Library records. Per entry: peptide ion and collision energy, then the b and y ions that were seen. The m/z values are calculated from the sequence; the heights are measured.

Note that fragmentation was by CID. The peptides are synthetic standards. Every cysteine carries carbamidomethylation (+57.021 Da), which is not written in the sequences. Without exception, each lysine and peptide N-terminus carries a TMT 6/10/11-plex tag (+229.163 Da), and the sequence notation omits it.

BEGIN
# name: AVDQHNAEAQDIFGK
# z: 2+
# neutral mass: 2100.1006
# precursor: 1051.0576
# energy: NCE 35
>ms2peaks
1. 301.207:3.0 [b1]
2. 376.276:15.1 [y1]
3. 400.276:6.1 [b2]
4. 433.297:31.3 [y2]
5. 515.303:100.0 [b3]
6. 568.811:2.0 [y8^2]
7. 580.366:33.3 [y3]
8. 604.330:8.1 [y9^2]
9. 643.361:26.3 [b4]
10. 647.323:11.1 [b10^2]
11. 693.450:82.8 [y4]
12. 704.836:18.2 [b11^2]
13. 729.881:6.1 [y11^2]
14. 761.378:8.1 [b12^2]
15. 780.420:23.2 [b5]
16. 793.910:4.0 [y12^2]
17. 808.477:21.2 [y5]
18. 851.423:5.1 [y13^2]
19. 863.423:9.1 [b14^2]
20. 894.463:59.6 [b6]
21. 936.535:33.3 [y6]
22. 965.500:22.2 [b7]
23. 1007.572:99.0 [y7]
24. 1094.543:46.5 [b8]
25. 1136.615:14.1 [y8]
26. 1165.580:25.2 [b9]
27. 1207.652:14.1 [y9]
28. 1293.639:23.2 [b10]
29. 1321.695:45.5 [y10]
30. 1408.665:51.5 [b11]
31. 1458.754:15.1 [y11]
32. 1521.750:13.1 [b12]
33. 1586.812:30.3 [y12]
34. 1668.818:17.2 [b13]
35. 1701.839:15.1 [y13]
36. 1725.839:5.1 [b14]
37. 1800.908:3.0 [y14]
END

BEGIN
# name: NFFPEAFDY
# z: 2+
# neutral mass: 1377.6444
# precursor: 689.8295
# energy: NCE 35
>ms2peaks
1. 297.108:24.0 [y2]
2. 344.213:2.0 [b1]
3. 444.177:15.0 [y3]
4. 491.282:7.0 [b2]
5. 515.214:8.0 [y4]
6. 638.350:100.0 [b3]
7. 644.256:2.0 [y5]
8. 735.403:1.0 [b4]
9. 741.309:64.0 [y6]
10. 864.445:21.0 [b5]
11. 888.377:6.0 [y7]
12. 935.482:50.0 [b6]
13. 1035.446:2.0 [y8]
14. 1082.551:51.0 [b7]
15. 1197.578:17.0 [b8]
END

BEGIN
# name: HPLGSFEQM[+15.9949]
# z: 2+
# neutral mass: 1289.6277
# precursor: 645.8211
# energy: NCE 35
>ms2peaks
1. 294.112:7.0 [y2]
2. 361.213:1.0 [b5^2]
3. 367.229:48.0 [b1]
4. 423.154:1.0 [y3]
5. 434.748:4.0 [b6^2]
6. 464.282:2.0 [b2]
7. 499.269:15.0 [b7^2]
8. 563.298:100.0 [b8^2]
9. 570.223:9.0 [y4]
10. 577.366:22.0 [b3]
11. 634.387:7.0 [b4]
12. 657.255:1.0 [y5]
13. 714.276:11.0 [y6]
14. 721.419:10.0 [b5]
15. 827.360:1.0 [y7]
16. 868.488:19.0 [b6]
17. 924.413:28.0 [y8]
18. 997.530:34.0 [b7]
19. 1125.589:16.0 [b8]
END

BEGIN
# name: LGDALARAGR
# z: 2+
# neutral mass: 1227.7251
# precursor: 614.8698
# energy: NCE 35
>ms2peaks
1. 175.119:1.0 [y1]
2. 303.178:3.0 [y3]
3. 343.254:5.0 [b1]
4. 357.722:7.0 [y7^2]
5. 400.276:3.0 [b2]
6. 443.746:2.0 [y9^2]
7. 459.279:2.0 [y4]
8. 463.785:4.0 [b7^2]
9. 499.303:3.0 [b8^2]
10. 515.303:100.0 [b3]
11. 527.814:28.0 [b9^2]
12. 530.316:3.0 [y5]
13. 586.340:5.0 [b4]
14. 643.400:1.0 [y6]
15. 699.424:3.0 [b5]
16. 714.437:64.0 [y7]
17. 770.461:3.0 [b6]
18. 829.464:3.0 [y8]
19. 886.485:6.0 [y9]
20. 926.562:3.0 [b7]
21. 997.599:1.0 [b8]
22. 1054.621:6.0 [b9]
END

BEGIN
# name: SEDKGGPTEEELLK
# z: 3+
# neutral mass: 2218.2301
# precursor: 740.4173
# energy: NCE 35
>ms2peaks
1. 317.202:3.0 [b1]
2. 376.276:23.0 [y1]
3. 446.245:8.0 [b2]
4. 459.768:6.0 [b4^2]
5. 488.279:6.0 [b5^2]
6. 489.360:27.0 [y2]
7. 516.790:16.0 [b6^2]
8. 561.272:52.0 [b3]
9. 565.316:4.0 [b7^2]
10. 594.340:6.0 [y8^2]
11. 602.444:24.0 [y3]
12. 615.840:8.0 [b8^2]
13. 680.361:40.0 [b9^2]
14. 744.883:10.0 [b10^2]
15. 809.404:68.0 [b11^2]
16. 829.990:100.0 [y11^2]
17. 860.529:19.0 [y5]
18. 865.946:52.0 [b12^2]
19. 887.504:11.0 [y12^2]
20. 918.530:2.0 [b4]
21. 922.488:23.0 [b13^2]
22. 952.025:8.0 [y13^2]
23. 975.551:2.0 [b5]
24. 989.572:7.0 [y6]
25. 1032.573:87.0 [b6]
26. 1090.619:2.0 [y7]
27. 1187.672:6.0 [y8]
28. 1244.694:3.0 [y9]
29. 1301.715:4.0 [y10]
30. 1359.716:1.0 [b9]
31. 1488.758:1.0 [b10]
32. 1617.801:1.0 [b11]
END

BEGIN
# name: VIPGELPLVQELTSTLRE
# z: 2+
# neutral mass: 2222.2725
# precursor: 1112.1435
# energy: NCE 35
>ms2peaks
1. 329.239:22.4 [b1]
2. 442.323:57.1 [b2]
3. 518.293:2.0 [y4]
4. 539.375:3.1 [b3]
5. 596.397:1.0 [b4]
6. 605.325:6.1 [y5]
7. 706.373:12.2 [y6]
8. 725.440:33.7 [b5]
9. 819.457:14.3 [y7]
10. 838.524:29.6 [b6]
11. 842.959:3.1 [y15^2]
12. 891.486:9.2 [y16^2]
13. 935.576:2.0 [b7]
14. 948.028:5.1 [y17^2]
15. 948.500:9.2 [y8]
16. 1038.617:23.5 [b17^2]
17. 1048.660:19.4 [b8]
18. 1076.558:13.3 [y9]
19. 1147.729:8.2 [b9]
20. 1175.627:9.2 [y10]
21. 1275.787:5.1 [b10]
22. 1288.711:3.1 [y11]
23. 1385.763:45.9 [y12]
24. 1404.830:5.1 [b11]
25. 1498.848:20.4 [y13]
26. 1517.914:4.1 [b12]
27. 1618.962:2.0 [b13]
28. 1627.890:1.0 [y14]
29. 1684.912:5.1 [y15]
30. 1705.994:1.0 [b14]
31. 1781.964:100.0 [y16]
32. 1895.048:12.2 [y17]
END

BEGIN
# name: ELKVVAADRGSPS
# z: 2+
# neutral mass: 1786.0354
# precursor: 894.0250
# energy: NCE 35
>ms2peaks
1. 345.164:2.1 [y7^2]
2. 359.213:11.5 [b1]
3. 430.217:5.2 [y9^2]
4. 472.297:7.3 [b2]
5. 503.257:64.6 [y5]
6. 549.868:7.3 [b6^2]
7. 585.387:5.2 [b7^2]
8. 618.284:12.5 [y6]
9. 642.900:36.5 [b8^2]
10. 658.380:12.5 [y11^2]
11. 689.321:14.6 [y7]
12. 714.922:63.5 [y12^2]
13. 720.951:44.8 [b9^2]
14. 749.461:17.7 [b10^2]
15. 760.358:27.1 [y8]
16. 792.977:37.5 [b11^2]
17. 829.555:43.8 [b3]
18. 841.504:100.0 [b12^2]
19. 859.427:26.0 [y9]
20. 928.623:26.0 [b4]
21. 958.495:18.8 [y10]
22. 1027.692:26.0 [b5]
23. 1098.729:14.6 [b6]
24. 1169.766:9.4 [b7]
25. 1284.793:61.5 [b8]
26. 1315.753:7.3 [y11]
27. 1428.837:7.3 [y12]
END

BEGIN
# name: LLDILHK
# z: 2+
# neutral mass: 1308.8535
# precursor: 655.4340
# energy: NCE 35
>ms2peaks
1. 343.254:19.0 [b1]
2. 376.276:35.0 [y1]
3. 456.338:14.0 [b2]
4. 484.311:3.0 [y6^2]
5. 513.335:45.0 [y2]
6. 571.365:100.0 [b3]
7. 626.419:35.0 [y3]
8. 684.449:27.0 [b4]
9. 739.503:62.0 [y4]
10. 797.533:36.0 [b5]
11. 854.530:23.0 [y5]
12. 934.592:17.0 [b6]
13. 967.614:23.0 [y6]
END

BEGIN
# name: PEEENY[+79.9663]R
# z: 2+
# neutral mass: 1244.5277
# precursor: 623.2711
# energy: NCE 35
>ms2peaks
1. 175.119:12.0 [y1]
2. 327.223:6.0 [b1]
3. 331.121:4.0 [y4^2]
4. 395.642:2.0 [y5^2]
5. 418.149:14.0 [y2]
6. 456.266:35.0 [b2]
7. 460.163:10.0 [y6^2]
8. 532.192:33.0 [y3]
9. 585.308:65.0 [b3]
10. 661.234:18.0 [y4]
11. 714.351:30.0 [b4]
12. 790.277:13.0 [y5]
13. 828.394:27.0 [b5]
14. 919.319:5.0 [y6]
15. 1071.423:100.0 [b6]
END

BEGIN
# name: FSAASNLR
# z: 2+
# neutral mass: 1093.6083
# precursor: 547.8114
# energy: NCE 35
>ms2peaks
1. 175.119:30.0 [y1]
2. 288.203:9.0 [y2]
3. 359.696:2.0 [y7^2]
4. 377.239:41.0 [b1]
5. 402.246:3.0 [y3]
6. 464.271:25.0 [b2]
7. 489.278:10.0 [y4]
8. 535.308:40.0 [b3]
9. 560.315:17.0 [y5]
10. 606.345:69.0 [b4]
11. 631.352:28.0 [y6]
12. 693.377:35.0 [b5]
13. 718.384:100.0 [y7]
14. 807.420:92.0 [b6]
15. 920.504:52.0 [b7]
END